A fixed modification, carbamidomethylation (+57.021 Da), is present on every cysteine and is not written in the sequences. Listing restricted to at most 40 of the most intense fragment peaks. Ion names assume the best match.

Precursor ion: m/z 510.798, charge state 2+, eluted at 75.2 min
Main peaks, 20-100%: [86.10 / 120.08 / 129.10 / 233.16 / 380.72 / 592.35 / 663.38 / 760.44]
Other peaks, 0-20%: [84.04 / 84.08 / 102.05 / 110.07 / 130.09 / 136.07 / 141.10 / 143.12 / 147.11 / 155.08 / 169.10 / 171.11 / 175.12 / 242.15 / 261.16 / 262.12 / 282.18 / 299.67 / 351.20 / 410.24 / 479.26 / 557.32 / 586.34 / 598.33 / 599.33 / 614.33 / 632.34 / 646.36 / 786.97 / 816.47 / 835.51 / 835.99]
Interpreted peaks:
147.11 → y1 +K
351.20 → y3 +GF
479.26 → y4 +Q
592.35 → y5 +L
663.38 → y6 +A
760.44 → y7 +P
380.72 → y7^2
261.16 → b2 +FI
129.10 → y1-H2O
130.09 → y1-NH3
646.36 → y6-NH3
233.16 → a2
141.10 → internal PA-CO
169.10 → internal PA
242.15 → internal LQ
282.18 → internal IPA
614.33 → internal PALQGF
84.04 → imm. Q-NH3
84.08 → imm. K-NH3
86.10 → imm. L/I
120.08 → imm. F
Rank 1: FIPALQGFK
Confidence: 0.99
Matched intensity: 80%; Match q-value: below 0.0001; From protein: Tryptophan--tRNA ligase, cytoplasmic (TGME49_288360, A0A125YPR4); Location: 555-563; Organism: Toxoplasma gondii; Neutral mass: 1019.581 Da; Order not fixed by the main ion series: F1-I2, G7-F8

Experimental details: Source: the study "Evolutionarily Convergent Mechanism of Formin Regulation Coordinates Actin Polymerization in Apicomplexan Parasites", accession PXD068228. The sample was taken from Toxoplasma gondii ME49. Experimental condition: strain: ME49; extract: in-gel tryptic digest. The proteins were cleaved with trypsin. Analysis was carried out on Orbitrap Eclipse.